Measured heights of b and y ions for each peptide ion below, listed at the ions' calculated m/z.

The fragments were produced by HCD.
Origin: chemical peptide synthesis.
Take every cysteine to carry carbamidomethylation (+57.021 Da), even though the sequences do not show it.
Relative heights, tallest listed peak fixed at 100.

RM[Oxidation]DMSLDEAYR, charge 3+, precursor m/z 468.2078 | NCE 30
(175.119,35) [y(1)] (210.089,4) [b(3)(2+)] (319.125,5) [b(5)(2+)] (338.182,16) [y(2)]
(383.690,3) [y(6)(2+)] (409.219,42) [y(3)] (419.171,35) [b(3)] (538.262,48) [y(4)]
(550.211,22) [b(4)] (637.243,69) [b(5)] (653.289,100) [y(5)] (766.373,15) [y(6)]
(853.405,4) [y(7)] (865.354,7) [b(7)]

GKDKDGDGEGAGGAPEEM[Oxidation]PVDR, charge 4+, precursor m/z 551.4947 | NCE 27
(175.119,6) [y(1)] (186.124,3) [b(2)] (243.637,20) [y(4)(2+)] (290.146,5) [y(2)]
(301.151,2) [b(3)] (317.155,10) [y(5)(2+)] (358.664,1) [b(7)(2+)] (381.676,5) [y(6)(2+)]
(382.167,2) [b(13)(3+)] (389.214,4) [y(3)] (405.846,1) [b(14)(3+)] (429.246,2) [b(4)]
(438.197,2) [b(15)(3+)] (451.696,5) [b(9)(2+)] (480.207,4) [b(10)(2+)] (481.211,1) [b(16)(3+)]
(486.267,100) [y(4)] (494.724,56) [y(8)(2+)] (515.725,9) [b(11)(2+)] (524.225,1) [b(17)(3+)]
(530.242,3) [y(9)(2+)] (544.236,9) [b(12)(2+)] (558.753,3) [y(10)(2+)] (572.747,26) [b(13)(2+)]
(573.237,19) [b(18)(3+)] (587.264,1) [y(11)(2+)] (601.294,1) [b(6)] (608.265,92) [b(14)(2+)]
(633.302,20) [y(5)] (656.792,5) [b(15)(2+)] (716.321,2) [b(7)] (721.313,35) [b(16)(2+)]
(744.325,3) [y(15)(2+)] (762.345,16) [y(6)] (773.342,1) [b(8)] (785.834,32) [b(17)(2+)]
(830.349,1) [y(17)(2+)] (859.352,6) [b(18)(2+)] (891.388,6) [y(7)] (902.385,5) [b(9)]
(957.413,1) [b(20)(2+)] (959.406,2) [b(10)] (988.440,6) [y(8)] (1087.465,1) [b(12)]
(1144.487,1) [b(13)] (1215.524,6) [b(14)]

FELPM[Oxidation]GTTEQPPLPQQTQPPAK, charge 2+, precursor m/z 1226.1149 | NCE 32
(147.113,2) [y(1)] (218.150,1) [y(2)] (277.118,11) [b(2)] (315.203,9) [y(3)]
(390.202,2) [b(3)] (412.255,87) [y(4)] (487.255,1) [b(4)] (540.314,5) [y(5)]
(641.362,6) [y(6)] (691.312,2) [b(6)] (769.420,4) [y(7)] (792.360,3) [b(7)]
(893.407,2) [b(8)] (897.479,1) [y(8)] (982.991,1) [y(18)(2+)] (994.532,46) [y(9)]
(1022.450,6) [b(9)] (1031.517,8) [y(19)(2+)] (1088.059,1) [y(20)(2+)] (1107.616,2) [y(10)]
(1150.509,10) [b(10)] (1204.668,11) [y(11)] (1247.561,1) [b(11)] (1301.721,100) [y(12)]
(1429.780,3) [y(13)] (1457.698,2) [b(13)] (1558.822,3) [y(14)] (1659.870,3) [y(15)]
(1817.939,2) [y(17)]

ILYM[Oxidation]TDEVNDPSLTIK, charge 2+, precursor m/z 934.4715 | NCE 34
(147.113,10) [y(1)] (227.175,37) [b(2)] (260.197,7) [y(2)] (361.245,20) [y(3)]
(390.239,13) [b(3)] (474.329,8) [y(4)] (537.274,4) [b(4)] (561.361,4) [y(5)]
(658.413,100) [y(6)] (753.349,2) [b(6)] (773.440,9) [y(7)] (882.391,1) [b(7)]
(887.483,19) [y(8)] (986.552,11) [y(9)] (1115.594,8) [y(10)] (1230.621,12) [y(11)]
(1331.669,15) [y(12)] (1478.704,2) [y(13)] (1641.768,1) [y(14)]

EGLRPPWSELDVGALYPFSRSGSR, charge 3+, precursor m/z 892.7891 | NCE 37
(136.073,32) [imm. Y] (175.119,23) [y(1)] (187.071,8) [b(2)] (281.656,4) [y(5)(2+)]
(406.204,7) [y(4)] (447.233,12) [y(8)(2+)] (456.257,35) [b(4)] (462.240,4) [b(8)(2+)]
(528.765,6) [y(9)(2+)] (583.304,5) [b(10)(2+)] (585.307,6) [y(10)(2+)] (640.817,14) [b(11)(2+)]
(649.336,11) [y(12)(2+)] (649.338,11) [y(6)] (690.351,4) [b(12)(2+)] (698.870,50) [y(13)(2+)]
(754.381,5) [b(14)(2+)] (756.384,5) [y(14)(2+)] (812.926,5) [y(15)(2+)] (836.441,5) [b(7)]
(893.459,100) [y(8)] (920.963,6) [y(17)(2+)] (1014.515,8) [b(18)(2+)] (1052.516,12) [b(9)]
(1056.522,7) [y(9)] (1062.529,10) [y(19)(2+)] (1111.055,26) [y(20)(2+)] (1165.600,6) [b(10)]
(1280.627,37) [b(11)] (1507.754,5) [b(14)] (1620.838,6) [b(15)]